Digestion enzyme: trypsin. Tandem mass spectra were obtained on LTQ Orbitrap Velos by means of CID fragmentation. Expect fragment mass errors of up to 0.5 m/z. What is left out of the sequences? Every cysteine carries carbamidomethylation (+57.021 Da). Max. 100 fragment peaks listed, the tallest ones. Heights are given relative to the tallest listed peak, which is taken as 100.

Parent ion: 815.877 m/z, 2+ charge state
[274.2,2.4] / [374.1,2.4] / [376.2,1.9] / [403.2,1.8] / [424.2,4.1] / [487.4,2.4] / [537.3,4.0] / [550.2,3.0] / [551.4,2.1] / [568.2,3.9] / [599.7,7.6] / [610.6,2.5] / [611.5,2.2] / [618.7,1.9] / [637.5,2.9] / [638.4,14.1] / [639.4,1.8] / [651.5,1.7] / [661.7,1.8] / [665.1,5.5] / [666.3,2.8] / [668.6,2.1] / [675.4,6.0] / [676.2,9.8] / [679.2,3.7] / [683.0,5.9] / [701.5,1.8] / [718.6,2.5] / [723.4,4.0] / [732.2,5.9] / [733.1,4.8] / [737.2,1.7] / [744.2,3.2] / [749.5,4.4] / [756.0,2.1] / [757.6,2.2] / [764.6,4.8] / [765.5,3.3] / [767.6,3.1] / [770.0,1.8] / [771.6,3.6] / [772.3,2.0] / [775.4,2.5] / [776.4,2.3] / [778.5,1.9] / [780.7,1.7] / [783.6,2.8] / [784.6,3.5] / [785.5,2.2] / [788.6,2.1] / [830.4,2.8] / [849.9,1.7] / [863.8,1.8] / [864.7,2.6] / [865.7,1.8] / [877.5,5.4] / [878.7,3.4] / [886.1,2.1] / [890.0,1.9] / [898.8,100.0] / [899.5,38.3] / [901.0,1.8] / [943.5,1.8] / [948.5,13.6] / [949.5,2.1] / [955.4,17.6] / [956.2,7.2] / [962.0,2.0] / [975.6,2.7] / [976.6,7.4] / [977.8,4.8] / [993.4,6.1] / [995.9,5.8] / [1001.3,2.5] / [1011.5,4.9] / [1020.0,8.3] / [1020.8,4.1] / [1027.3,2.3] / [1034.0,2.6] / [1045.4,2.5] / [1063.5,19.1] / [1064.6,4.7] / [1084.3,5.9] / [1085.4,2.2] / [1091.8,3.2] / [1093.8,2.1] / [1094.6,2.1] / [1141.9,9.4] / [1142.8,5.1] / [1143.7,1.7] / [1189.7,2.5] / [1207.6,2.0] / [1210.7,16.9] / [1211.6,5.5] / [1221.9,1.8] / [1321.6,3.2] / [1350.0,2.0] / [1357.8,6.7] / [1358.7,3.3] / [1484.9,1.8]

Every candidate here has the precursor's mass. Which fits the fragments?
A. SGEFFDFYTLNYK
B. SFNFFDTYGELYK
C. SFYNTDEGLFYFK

(A)

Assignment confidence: near certain, 99%
Fragment assignments: 424.2: y3 | 537.3: y4 | 638.4: y5 | 948.5: y7 | 1063.5: y8 | 1210.7: y9 | 1357.8: y10 | 274.2: b3 | 568.2: b5 | 830.4: b7 | 993.4: b8 | 1207.6: b10 | 1321.6: b11 | 1045.4: y8-H2O | 403.2: b4-H2O | 550.2: b5-H2O | 639.4: y5+i | 949.5: y7+i | 1064.6: y8+i | 1211.6: y9+i | 1358.7: y10+i